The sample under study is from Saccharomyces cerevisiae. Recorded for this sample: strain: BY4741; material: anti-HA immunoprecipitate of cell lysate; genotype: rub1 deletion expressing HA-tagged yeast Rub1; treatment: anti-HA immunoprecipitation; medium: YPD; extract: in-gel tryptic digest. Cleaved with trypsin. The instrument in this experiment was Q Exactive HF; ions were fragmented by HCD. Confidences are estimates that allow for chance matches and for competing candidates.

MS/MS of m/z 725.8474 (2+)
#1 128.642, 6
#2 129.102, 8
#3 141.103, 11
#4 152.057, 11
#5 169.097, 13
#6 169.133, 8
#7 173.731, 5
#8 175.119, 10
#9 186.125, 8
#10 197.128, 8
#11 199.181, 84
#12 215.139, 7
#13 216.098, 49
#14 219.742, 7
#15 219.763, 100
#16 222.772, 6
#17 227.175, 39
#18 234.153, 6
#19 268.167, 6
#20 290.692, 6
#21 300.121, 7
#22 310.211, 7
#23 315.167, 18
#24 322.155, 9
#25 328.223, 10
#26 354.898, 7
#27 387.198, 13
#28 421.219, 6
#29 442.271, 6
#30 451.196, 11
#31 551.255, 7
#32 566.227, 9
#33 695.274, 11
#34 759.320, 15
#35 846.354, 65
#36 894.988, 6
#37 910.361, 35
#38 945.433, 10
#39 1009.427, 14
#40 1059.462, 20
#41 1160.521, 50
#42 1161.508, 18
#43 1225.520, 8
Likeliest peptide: IITNVSQEDEM(+15.99)R
Probability correct: 0.99
Mods: oxidation on M11
Intensity explained: 53%
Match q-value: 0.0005
Organism: Saccharomyces cerevisiae
Observed mass: 1449.680 Da
Assigned peaks:
175.119,y_1
322.155,y_2
451.196,y_3
566.227,y_4
695.274,y_5
910.361,y_7
1009.427,y_8
227.175,b_2
328.223,b_3
442.271,b_4
387.198,y_3-CH4SO
846.354,y_7-CH4SO
945.433,y_8-CH4SO
1160.521,y_10-CH4SO
310.211,b_3-H2O
199.181,a_2
315.167,int. TNV